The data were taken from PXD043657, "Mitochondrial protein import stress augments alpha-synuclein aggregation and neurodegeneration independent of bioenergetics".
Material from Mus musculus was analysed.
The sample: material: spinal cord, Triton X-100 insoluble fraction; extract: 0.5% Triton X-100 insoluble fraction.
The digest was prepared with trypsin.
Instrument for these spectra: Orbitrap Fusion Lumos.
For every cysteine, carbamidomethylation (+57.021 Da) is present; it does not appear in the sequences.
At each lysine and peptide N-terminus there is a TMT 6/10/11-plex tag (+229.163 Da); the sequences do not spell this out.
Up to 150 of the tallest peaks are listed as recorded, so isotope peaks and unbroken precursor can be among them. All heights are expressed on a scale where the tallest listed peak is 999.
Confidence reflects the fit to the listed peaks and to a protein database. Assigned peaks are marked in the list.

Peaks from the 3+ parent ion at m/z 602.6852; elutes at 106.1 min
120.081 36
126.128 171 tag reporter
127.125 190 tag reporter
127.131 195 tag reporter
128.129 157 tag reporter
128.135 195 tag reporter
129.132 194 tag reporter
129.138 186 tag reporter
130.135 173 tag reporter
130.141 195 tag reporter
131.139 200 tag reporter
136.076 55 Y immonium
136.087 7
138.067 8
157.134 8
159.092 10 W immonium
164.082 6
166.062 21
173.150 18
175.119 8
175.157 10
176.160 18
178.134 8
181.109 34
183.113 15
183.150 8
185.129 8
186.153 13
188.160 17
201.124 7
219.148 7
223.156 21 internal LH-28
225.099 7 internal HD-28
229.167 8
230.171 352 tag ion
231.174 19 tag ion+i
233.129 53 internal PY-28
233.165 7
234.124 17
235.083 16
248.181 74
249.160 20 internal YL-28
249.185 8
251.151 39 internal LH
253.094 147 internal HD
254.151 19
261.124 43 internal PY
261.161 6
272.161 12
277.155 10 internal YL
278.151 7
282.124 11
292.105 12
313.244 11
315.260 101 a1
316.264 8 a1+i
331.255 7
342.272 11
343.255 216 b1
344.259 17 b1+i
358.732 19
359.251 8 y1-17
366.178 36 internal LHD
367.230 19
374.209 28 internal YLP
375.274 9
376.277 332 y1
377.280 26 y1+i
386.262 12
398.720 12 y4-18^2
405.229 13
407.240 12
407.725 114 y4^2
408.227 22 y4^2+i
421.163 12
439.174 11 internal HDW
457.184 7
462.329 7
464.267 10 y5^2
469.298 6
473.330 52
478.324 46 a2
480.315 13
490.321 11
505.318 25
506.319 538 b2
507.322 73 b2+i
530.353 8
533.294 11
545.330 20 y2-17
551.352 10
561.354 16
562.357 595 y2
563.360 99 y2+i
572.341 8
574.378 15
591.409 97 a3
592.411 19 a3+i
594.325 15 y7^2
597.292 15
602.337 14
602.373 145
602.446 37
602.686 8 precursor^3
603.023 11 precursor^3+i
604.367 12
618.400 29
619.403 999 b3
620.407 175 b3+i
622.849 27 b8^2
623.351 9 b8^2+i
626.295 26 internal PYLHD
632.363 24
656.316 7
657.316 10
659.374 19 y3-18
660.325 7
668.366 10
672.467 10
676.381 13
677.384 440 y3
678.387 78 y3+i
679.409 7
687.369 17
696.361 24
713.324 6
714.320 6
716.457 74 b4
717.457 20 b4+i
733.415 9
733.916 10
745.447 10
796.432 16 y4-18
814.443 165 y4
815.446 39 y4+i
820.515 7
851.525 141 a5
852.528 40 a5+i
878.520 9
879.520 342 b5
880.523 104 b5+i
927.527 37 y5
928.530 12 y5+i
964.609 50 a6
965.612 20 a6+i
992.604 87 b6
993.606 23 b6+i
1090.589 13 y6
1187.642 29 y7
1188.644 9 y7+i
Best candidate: IYLPYLHDWK (very high, 99%)
Chemical formula: C84[13C]8H134N16[15N]2O19
Error: +3.1 ppm
Matched intensity: 87%
Bond coverage: 9 of 9
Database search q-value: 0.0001
Protein: Tumor susceptibility gene 101 protein (Tsg101, Q61187)
Measured neutral mass: 1805.034 Da
Order not fixed by the main ion series: none